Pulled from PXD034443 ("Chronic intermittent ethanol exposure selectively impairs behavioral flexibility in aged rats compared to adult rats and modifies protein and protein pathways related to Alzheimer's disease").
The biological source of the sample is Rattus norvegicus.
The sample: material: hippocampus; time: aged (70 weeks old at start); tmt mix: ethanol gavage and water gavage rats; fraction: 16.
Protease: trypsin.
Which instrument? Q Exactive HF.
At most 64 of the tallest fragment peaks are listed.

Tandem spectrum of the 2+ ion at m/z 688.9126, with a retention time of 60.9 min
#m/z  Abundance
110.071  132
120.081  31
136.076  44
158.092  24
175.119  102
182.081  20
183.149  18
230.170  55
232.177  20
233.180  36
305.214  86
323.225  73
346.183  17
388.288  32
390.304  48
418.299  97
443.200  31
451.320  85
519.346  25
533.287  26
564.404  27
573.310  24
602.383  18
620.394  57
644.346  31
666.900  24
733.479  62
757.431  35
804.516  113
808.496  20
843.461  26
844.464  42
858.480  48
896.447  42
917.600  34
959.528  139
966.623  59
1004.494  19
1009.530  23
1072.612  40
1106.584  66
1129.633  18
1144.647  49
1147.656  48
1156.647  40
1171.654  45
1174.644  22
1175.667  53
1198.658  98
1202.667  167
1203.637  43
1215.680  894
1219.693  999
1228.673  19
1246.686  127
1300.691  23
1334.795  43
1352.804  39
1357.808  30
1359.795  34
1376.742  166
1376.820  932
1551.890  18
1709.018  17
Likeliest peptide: (+304.21)-LTTLALNGNR 0.99
Mods: a TMTpro tag on the N-terminus
Intensity explained: 33%
Cleavages seen: 8 of 9
Protein match: Leucine rich repeat containing 75A (Lrrc75a, A0ABK0MAP6)
Position in protein: 232-241
Taxon: Rattus norvegicus
Residues the ladder does not order: G8-N9
Peaks accounted for: y1-NH3+ = 158.09; y1+ = 175.12; cleaved tag = 305.21; y3+ = 346.18; a1+ = 390.30; b1+ = 418.30; y4-NH3+ = 443.20; b2+ = 519.35; y5+ = 573.31; b3-H2O+ = 602.38; b3+ = 620.39; y6+ = 644.35; b4+ = 733.48; y7+ = 757.43; b5+ = 804.52; y8+ = 858.48; b6+ = 917.60; y9+ = 959.53; precursor+ = 1376.82